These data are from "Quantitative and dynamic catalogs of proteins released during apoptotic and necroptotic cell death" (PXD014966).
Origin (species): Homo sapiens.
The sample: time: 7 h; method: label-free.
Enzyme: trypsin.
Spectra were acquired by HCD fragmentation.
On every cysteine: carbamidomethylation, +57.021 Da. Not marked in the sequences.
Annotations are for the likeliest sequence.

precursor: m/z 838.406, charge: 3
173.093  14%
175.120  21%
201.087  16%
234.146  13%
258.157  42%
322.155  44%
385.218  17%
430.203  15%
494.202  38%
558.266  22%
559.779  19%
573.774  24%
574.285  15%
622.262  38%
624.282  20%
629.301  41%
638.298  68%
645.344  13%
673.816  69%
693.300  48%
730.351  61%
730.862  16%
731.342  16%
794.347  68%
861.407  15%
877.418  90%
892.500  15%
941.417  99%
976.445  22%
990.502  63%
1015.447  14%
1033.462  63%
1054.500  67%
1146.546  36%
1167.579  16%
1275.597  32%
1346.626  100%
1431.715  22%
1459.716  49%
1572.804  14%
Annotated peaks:
173.093 → internal-TA
175.120 → y(1)
201.087 → internal-EA
258.157 → a(2)
322.155 → y(2)
385.218 → b(3)
430.203 → y(4)-CH4SO
494.202 → y(4)
558.266 → y(5)-CH4SO
573.774 → b(10)²⁺
622.262 → y(5)
629.301 → b(11)-H2O²⁺
638.298 → b(11)²⁺
645.344 → b(5)
673.816 → b(12)²⁺
693.300 → y(6)
730.351 → b(13)²⁺
794.347 → y(7)
861.407 → b(7)
877.418 → y(8)-CH4SO
941.417 → y(8)
976.445 → b(8)
990.502 → y(9)-CH4SO
1015.447 → b(9)-H2O
1033.462 → b(9)
1054.500 → y(9)
1146.546 → b(10)
1167.579 → y(10)
1275.597 → b(11)
1346.626 → b(12)
1431.715 → a(13)
1459.716 → b(13)
1572.804 → b(14)
Proposed peptides:
1. ERVPYTDDGLEAIIFTAQGDM[Oxidation]R - very strong
PTMs: oxidation on M21
Elemental formula: C108H169N29O38S
Calculated mass: 2512.1904 Da
Intensity explained: 92%
Backbone bonds with an ion: 16 of 21
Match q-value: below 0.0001
From protein: Replication factor C subunit 2 (RFC2, P35250)
Residues: 209-230
Taxon: Homo sapiens
Measured neutral mass: 2512.196 Da
Residues the ladder does not order: E1-V3, P4-Y5, T6-D7, G19-D20